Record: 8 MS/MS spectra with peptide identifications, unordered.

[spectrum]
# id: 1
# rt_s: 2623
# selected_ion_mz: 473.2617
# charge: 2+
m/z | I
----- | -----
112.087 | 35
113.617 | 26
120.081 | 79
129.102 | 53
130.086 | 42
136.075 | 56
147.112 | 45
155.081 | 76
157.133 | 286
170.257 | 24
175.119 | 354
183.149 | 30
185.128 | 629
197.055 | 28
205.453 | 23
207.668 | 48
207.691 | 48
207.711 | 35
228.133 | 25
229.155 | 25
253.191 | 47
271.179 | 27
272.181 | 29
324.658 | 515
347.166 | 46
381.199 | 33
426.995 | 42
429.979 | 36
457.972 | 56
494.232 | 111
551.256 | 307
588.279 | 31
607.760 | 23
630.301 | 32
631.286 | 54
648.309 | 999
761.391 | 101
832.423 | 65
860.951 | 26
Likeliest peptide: LALPGFGDR [0.99]
Chemical formula: C43H68N12O12; Calculated mass: 944.5080 Da; Bond coverage: 7 of 8; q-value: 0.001; Order not shown by the fragments: G7-D8
Fragment assignments: 112.087 R-NH3 immonium, 120.081 F immonium, 155.081 internal-PG, 157.133 a2, 175.119 y1, 185.128 b2, 324.658 y6^2, 347.166 y3, 381.199 y7^2, 494.232 y4, 551.256 y5, 630.301 y6-H2O, 631.286 y6-NH3, 648.309 y6, 761.391 y7, 832.423 y8

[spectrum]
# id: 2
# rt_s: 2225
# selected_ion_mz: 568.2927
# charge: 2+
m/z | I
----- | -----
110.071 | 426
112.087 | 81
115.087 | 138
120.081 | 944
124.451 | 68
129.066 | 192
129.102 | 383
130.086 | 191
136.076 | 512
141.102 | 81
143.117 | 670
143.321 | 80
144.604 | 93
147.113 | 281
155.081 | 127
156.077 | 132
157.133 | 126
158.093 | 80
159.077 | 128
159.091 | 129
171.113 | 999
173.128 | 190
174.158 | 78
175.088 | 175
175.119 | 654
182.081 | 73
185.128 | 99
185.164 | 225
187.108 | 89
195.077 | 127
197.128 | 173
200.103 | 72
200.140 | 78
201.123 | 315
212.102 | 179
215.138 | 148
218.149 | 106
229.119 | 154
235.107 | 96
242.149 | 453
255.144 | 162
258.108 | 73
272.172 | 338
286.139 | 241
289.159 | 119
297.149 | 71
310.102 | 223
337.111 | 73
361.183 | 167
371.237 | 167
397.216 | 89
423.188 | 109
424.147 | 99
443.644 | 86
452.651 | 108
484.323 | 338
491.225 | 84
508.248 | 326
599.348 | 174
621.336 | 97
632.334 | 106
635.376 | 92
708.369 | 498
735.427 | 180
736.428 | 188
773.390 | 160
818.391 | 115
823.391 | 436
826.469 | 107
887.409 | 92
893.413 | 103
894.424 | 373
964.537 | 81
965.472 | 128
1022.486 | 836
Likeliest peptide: IGAADSLFGER [0.99]
Chemical formula: C49H78N14O17; Calculated mass: 1134.5669 Da; Bond coverage: 9 of 10; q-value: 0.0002; Order not shown by the fragments: G9-E10
Fragment assignments: 112.087 R-NH3 immonium, 120.081 F immonium, 129.066 internal-GA, 143.117 a2, 158.093 y1-NH3, 171.113 b2, 173.128 internal-SL-CO, 175.119 y1, 200.103 internal-GAA, 201.123 internal-SL, 242.149 b3, 258.108 internal-AAD, 361.183 y3, 491.225 y4-NH3, 508.248 y4, 621.336 y5, 708.369 y6, 823.391 y7, 894.424 y8, 965.472 y9, 1022.486 y10

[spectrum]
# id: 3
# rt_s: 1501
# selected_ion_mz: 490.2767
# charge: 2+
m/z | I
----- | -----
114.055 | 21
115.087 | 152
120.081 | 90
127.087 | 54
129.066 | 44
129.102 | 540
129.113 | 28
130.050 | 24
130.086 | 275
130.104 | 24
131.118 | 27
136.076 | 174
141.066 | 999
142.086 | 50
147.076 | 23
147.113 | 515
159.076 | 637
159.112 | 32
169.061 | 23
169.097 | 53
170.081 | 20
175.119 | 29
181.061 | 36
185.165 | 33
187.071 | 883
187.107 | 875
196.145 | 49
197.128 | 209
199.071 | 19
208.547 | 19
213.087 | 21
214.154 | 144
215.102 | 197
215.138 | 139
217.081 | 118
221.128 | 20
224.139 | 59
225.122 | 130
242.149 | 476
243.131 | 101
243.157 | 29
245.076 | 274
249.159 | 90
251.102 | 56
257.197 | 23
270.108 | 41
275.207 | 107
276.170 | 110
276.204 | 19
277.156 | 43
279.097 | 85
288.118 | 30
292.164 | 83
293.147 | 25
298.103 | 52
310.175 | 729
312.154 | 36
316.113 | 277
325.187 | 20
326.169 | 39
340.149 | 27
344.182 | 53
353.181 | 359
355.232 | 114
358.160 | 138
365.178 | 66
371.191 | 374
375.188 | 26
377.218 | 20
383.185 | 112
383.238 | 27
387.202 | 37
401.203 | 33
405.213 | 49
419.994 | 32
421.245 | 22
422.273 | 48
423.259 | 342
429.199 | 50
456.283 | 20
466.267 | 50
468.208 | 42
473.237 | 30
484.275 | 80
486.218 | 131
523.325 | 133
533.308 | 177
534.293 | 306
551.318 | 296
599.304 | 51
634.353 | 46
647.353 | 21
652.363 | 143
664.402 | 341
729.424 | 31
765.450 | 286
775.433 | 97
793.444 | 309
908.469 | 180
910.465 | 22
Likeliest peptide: DVLETFKK [0.99]
Chemical formula: C45H74N10O14; Calculated mass: 978.5386 Da; Bond coverage: 6 of 7; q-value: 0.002; Order not shown by the fragments: D1-V2
Fragment assignments: 120.081 F immonium, 129.102 y1-H2O, 130.086 y1-NH3, 147.113 y1, 187.107 a2, 215.102 b2, 257.197 y2-H2O, 275.207 y2, 310.175 b3-H2O, 326.169 internal-LET-H2O, 344.182 internal-LET, 377.218 internal-TFK, 422.273 y3, 523.325 y4, 634.353 y5-H2O, 652.363 y5, 765.450 y6

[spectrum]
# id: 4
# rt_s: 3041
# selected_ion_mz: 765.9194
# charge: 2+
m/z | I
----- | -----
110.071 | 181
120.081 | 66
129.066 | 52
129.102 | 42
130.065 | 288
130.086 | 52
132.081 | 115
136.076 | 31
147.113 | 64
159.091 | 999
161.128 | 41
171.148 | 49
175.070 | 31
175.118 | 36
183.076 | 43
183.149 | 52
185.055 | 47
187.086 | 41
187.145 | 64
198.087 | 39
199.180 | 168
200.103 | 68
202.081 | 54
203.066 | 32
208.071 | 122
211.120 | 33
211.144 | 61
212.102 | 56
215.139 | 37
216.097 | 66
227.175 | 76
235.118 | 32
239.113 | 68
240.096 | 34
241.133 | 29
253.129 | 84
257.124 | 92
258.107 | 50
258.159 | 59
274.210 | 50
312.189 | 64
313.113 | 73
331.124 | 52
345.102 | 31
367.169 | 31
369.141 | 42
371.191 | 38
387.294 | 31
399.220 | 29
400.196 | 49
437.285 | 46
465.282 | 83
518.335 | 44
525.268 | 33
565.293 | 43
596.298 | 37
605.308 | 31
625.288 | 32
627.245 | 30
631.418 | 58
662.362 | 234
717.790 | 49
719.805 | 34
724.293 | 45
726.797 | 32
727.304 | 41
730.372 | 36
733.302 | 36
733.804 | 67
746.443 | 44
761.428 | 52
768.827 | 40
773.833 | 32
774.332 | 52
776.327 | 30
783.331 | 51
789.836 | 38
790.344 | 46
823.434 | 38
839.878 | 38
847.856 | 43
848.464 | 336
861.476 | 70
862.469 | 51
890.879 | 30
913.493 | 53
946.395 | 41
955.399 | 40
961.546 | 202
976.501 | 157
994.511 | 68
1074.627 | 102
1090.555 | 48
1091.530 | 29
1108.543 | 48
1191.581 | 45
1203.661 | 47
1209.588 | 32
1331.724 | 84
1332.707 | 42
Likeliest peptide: AQGAELISVPAAFTR [0.99]
Chemical formula: C68H111N19O21; Calculated mass: 1529.8202 Da; Bond coverage: 9 of 14; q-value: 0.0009; Order not shown by the fragments: A1-Q2, P10-T14
Fragment assignments: 120.081 F immonium, 175.118 y1, 183.076 b2-NH3, 200.103 b2, 239.113 b3-H2O, 240.096 b3-NH3, 257.124 b3, 258.107 internal-GAE, 258.159 y2-H2O, 371.191 internal-GAEL, 662.362 y6, 761.428 y7, 848.464 y8, 961.546 y9, 1074.627 y10, 1203.661 y11, 1331.724 y13

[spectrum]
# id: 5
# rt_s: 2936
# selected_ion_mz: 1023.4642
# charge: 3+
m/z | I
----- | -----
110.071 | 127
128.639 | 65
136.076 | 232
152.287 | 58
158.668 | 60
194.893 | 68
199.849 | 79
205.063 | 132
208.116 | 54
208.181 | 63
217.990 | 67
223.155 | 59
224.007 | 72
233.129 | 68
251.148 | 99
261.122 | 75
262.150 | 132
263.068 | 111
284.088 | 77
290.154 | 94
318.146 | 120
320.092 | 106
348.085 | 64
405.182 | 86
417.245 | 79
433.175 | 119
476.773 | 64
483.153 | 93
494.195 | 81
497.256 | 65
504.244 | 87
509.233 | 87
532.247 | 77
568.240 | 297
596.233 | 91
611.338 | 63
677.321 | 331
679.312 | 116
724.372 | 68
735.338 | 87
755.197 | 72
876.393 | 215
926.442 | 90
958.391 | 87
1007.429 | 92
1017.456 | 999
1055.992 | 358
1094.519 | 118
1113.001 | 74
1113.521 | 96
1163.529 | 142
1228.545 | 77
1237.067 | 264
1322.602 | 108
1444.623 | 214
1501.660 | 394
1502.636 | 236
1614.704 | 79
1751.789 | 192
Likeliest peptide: YDM(ox)GLFTNPYVHLGPAGSDPQDTNAESR [0.90]
Chemical formula: C132H194N36O47S; Calculated mass: 3067.3618 Da; Bond coverage: 12 of 27; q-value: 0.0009; Order not shown by the fragments: Y1-G4, P9-V11, P15-D19, P20-D22, T23-E26, S27-R28
Fragment assignments: 110.071 H immonium, 136.076 Y immonium, 205.063 internal-M(ox)G, 223.155 internal-HL-CO, 233.129 internal-PY-CO, 251.148 internal-HL, 261.122 internal-PY, 262.150 y2, 263.068 internal-DM(ox), 318.146 internal-M(ox)GL, 320.092 internal-DM(ox)G, 433.175 internal-DM(ox)GL, 483.153 b4, 509.233 y9^2, 568.240 a5, 596.233 b5, 677.321 y6, 876.393 y17^2, 958.391 b8, 1017.456 y9, 1055.992 y20^2, 1113.001 y21^2, 1163.529 y22^2, 1228.545 y23-NH3^2, 1237.067 y23^2, 1444.623 y14, 1501.660 y15, 1614.704 y16, 1751.789 y17

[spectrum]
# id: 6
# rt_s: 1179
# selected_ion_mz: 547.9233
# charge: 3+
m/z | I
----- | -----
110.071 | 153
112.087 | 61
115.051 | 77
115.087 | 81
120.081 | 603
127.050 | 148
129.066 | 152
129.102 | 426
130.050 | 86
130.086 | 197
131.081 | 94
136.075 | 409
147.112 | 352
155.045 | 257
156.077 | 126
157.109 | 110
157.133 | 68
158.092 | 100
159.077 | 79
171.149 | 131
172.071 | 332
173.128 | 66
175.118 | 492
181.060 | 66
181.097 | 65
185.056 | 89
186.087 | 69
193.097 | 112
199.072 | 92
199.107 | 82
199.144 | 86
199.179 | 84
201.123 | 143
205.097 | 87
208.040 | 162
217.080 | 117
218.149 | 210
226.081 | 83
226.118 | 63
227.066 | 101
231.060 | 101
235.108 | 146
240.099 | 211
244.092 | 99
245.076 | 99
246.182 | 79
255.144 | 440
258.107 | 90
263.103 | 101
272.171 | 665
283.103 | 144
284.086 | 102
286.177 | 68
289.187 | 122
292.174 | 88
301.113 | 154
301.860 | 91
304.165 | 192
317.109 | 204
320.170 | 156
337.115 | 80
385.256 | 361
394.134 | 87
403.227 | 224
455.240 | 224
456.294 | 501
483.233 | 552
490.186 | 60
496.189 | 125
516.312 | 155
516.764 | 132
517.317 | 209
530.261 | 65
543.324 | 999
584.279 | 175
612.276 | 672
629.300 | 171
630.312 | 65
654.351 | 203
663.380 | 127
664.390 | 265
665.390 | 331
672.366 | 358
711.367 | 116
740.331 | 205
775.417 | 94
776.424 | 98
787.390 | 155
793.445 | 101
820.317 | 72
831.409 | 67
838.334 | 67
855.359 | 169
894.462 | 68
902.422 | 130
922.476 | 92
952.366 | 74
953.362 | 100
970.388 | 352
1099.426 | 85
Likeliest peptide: RYYEQDDESALPR [0.99]
Chemical formula: C70H104N20O26; Calculated mass: 1640.7431 Da; Bond coverage: 11 of 12; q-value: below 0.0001; Order not shown by the fragments: R1-Y2
Fragment assignments: 112.087 R-NH3 immonium, 131.081 internal-SA-CO, 136.075 Y immonium, 157.109 y1-H2O, 158.092 y1-NH3, 159.077 internal-SA, 175.118 y1, 199.072 internal-ES-H2O, 217.080 internal-ES, 227.066 internal-DE-H2O, 231.060 internal-DD, 240.099 internal-EQ-H2O, 244.092 internal-QD, 245.076 internal-DE, 255.144 y2-NH3, 258.107 internal-EQ, 272.171 y2, 292.174 a2, 320.170 b2, 385.256 y3, 455.240 a3, 456.294 y4, 483.233 b3, 543.324 y5, 584.279 a4, 612.276 b4, 654.351 y6-H2O, 672.366 y6, 740.331 b5, 787.390 y7, 838.334 b6-NH3, 855.359 b6, 902.422 y8, 953.362 b7-NH3, 970.388 b7, 1099.426 b8

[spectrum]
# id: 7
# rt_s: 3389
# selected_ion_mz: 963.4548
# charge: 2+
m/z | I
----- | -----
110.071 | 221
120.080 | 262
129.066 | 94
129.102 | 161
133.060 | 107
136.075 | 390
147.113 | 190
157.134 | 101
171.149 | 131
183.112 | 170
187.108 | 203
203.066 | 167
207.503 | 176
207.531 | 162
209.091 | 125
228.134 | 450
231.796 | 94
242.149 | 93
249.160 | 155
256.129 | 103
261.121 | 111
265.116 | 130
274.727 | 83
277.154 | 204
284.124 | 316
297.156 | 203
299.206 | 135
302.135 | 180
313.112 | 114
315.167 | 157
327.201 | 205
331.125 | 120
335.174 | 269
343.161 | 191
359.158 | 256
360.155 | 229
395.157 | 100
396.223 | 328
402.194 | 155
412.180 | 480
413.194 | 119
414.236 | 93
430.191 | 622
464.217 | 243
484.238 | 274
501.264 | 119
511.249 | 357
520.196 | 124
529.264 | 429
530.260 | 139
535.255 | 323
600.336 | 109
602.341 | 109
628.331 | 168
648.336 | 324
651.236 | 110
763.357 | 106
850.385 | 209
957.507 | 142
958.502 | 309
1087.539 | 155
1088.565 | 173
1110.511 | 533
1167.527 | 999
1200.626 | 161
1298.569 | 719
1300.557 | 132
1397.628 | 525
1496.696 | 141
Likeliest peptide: DSVGAVVMGPYSDLAEGMK [0.99]
Chemical formula: C82H132N20O29S2; Calculated mass: 1924.8911 Da; Bond coverage: 15 of 18; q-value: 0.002; Order not shown by the fragments: D1-S2, P10-Y11, G17-M18
Fragment assignments: 129.066 internal-GA, 129.102 y1-H2O, 136.075 Y immonium, 147.113 y1, 187.108 internal-SV, 203.066 b2, 228.134 internal-VGA, 261.121 internal-PY, 284.124 b3-H2O, 302.135 b3, 315.167 internal-SVGA, 327.201 internal-VGAV, 335.174 y3, 359.158 b4, 402.194 a5, 412.180 b5-H2O, 430.191 b5, 464.217 y4, 501.264 a6, 511.249 b6-H2O, 529.264 b6, 535.255 y5, 600.336 a7, 628.331 b7, 648.336 y6, 763.357 y7, 850.385 y8, 1110.511 y10, 1167.527 y11, 1298.569 y12, 1397.628 y13, 1496.696 y14

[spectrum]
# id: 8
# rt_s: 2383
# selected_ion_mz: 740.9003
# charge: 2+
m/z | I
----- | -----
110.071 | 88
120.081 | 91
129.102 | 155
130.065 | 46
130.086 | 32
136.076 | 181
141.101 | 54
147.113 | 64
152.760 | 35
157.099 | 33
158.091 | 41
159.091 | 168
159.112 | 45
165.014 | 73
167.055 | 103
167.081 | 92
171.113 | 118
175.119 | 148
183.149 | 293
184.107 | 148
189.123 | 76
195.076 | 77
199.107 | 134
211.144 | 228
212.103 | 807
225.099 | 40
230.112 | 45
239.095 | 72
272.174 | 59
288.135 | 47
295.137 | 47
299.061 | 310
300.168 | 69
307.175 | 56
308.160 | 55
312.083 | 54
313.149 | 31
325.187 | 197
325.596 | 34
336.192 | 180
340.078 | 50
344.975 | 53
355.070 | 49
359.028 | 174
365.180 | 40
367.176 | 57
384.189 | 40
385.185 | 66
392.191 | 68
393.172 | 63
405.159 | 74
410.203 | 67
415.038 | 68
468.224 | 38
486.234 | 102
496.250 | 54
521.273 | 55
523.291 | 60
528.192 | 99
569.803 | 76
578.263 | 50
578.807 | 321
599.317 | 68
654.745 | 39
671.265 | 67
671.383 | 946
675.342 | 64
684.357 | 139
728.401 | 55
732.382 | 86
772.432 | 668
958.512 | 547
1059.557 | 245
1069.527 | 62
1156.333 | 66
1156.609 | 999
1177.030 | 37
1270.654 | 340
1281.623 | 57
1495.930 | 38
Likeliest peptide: IPNPTWTPTANIR [0.99]
Chemical formula: C67H105N19O19; Calculated mass: 1479.7834 Da; Bond coverage: 8 of 12; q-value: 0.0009; Order not shown by the fragments: P8-I12
Fragment assignments: 158.091 y1-NH3, 159.091 W immonium, 171.113 internal-PT-CO, 175.119 y1, 183.149 a2, 184.107 internal-PN-CO, 199.107 internal-PT, 211.144 b2, 212.103 internal-PN, 288.135 internal-TW, 295.137 internal-NPT-H2O, 307.175 b3-H2O, 308.160 b3-NH3, 313.149 internal-NPT, 325.187 b3, 336.192 y6^2, 367.176 internal-PTW-H2O, 384.189 internal-PTAN, 385.185 internal-PTW, 410.203 internal-PNPT, 486.234 internal-PTWT, 521.273 y9-H2O^2, 523.291 b5, 569.803 y10-H2O^2, 578.807 y10^2, 671.383 y6, 684.357 y12^2, 732.382 precursor-NH3^2, 772.432 y7, 958.512 y8, 1059.557 y9, 1156.609 y10, 1270.654 y11

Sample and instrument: Proteins were cut into peptides with trypsin. Mass spectrometer: Q Exactive. Fragmentation method: HCD.